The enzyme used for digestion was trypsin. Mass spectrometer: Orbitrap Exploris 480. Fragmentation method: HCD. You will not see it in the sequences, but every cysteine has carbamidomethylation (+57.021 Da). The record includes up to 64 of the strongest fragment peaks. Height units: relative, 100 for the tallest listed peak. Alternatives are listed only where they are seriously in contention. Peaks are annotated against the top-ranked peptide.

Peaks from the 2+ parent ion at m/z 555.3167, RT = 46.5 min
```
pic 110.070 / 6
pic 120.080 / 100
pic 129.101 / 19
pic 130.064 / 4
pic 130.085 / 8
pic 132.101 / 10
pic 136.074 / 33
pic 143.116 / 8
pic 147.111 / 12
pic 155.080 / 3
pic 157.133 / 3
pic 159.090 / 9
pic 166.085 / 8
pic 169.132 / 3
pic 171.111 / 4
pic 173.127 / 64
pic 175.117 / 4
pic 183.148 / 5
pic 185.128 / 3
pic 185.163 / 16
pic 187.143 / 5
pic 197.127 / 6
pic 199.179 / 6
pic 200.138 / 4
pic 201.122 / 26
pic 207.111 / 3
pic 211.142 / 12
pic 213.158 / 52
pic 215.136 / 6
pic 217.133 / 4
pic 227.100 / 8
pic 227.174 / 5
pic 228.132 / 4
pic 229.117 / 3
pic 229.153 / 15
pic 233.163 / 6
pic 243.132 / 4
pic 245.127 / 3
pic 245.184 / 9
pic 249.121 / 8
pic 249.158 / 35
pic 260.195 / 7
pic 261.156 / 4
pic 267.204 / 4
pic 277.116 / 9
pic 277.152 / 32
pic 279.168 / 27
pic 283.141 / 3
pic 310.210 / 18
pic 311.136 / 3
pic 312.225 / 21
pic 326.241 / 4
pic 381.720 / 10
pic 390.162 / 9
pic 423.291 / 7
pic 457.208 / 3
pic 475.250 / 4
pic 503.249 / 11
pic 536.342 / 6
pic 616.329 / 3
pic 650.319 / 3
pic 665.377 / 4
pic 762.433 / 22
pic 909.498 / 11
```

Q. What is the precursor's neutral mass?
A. It comes to 1108.619 Da, via (m/z − 1.00728) × 2.

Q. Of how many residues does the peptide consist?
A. Residues: 9.

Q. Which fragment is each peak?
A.
* 147.111 = y1
* 260.195 = y2
* 536.342 = y4
* 665.377 = y5
* 762.433 = y6
* 381.720 = y6++
* 909.498 = y7
* 201.122 = b2
* 129.101 = y1-H2O
* 130.085 = y1-NH3
* 173.127 = a2
* 390.162 = int PEY
* 503.249 = int PEYL
* 616.329 = int PEYLI
* 120.080 = imm F
* 136.074 = imm Y

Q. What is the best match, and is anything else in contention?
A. SIFPEYLIK, high